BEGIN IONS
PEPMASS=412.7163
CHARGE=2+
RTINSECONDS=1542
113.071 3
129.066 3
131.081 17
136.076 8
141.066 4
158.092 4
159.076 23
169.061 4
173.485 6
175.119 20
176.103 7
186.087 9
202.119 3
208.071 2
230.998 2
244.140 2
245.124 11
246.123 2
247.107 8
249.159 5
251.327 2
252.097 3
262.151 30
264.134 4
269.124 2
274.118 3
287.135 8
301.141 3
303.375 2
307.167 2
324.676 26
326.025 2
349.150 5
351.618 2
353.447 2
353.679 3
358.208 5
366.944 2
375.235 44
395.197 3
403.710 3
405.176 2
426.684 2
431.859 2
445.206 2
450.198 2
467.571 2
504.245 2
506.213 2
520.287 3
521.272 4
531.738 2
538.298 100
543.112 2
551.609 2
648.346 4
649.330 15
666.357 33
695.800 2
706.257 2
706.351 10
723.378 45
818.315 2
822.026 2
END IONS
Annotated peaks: 131.08 = a2, 136.08 = imm. Y, 141.07 = b2-H2O, 158.09 = y1-NH3, 159.08 = b2, 175.12 = y1, 186.09 = int GQ, 244.14 = y2-H2O, 245.12 = y2-NH3, 262.15 = y2, 269.12 = b3-H2O, 287.14 = b3, 324.68 = y5-H2O^2, 349.15 = int GQY, 353.68 = y6-NH3^2, 358.21 = y3-NH3, 375.24 = y3, 403.71 = precursor-H2O^2, 450.20 = b4, 520.29 = y4-H2O, 521.27 = y4-NH3, 538.30 = y4, 648.35 = y5-H2O, 649.33 = y5-NH3, 666.36 = y5, 706.35 = y6-NH3, 723.38 = y6
Call: TGQYLSR
Reliability: 99%
Modifications: none
Molecular formula: C35H57N11O12
Error: -0.9 ppm
Cleavages seen: 6 of 6
Source protein: Elongation factor P (CHLRE_16g691000v5, A0A2K3CSJ6)
Protein positions: 207-213
Protein's organism: Chlamydomonas reinhardtii
Measured neutral mass: 823.418 Da
Residues the ladder does not order: none

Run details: The sample was taken from Chlamydomonas reinhardtii. Sample details: material: soluble secretome of mating gametes; extract: SDS-PAGE gel slice, tryptic digest. Cleaved with trypsin. The instrument in this experiment was Orbitrap Fusion.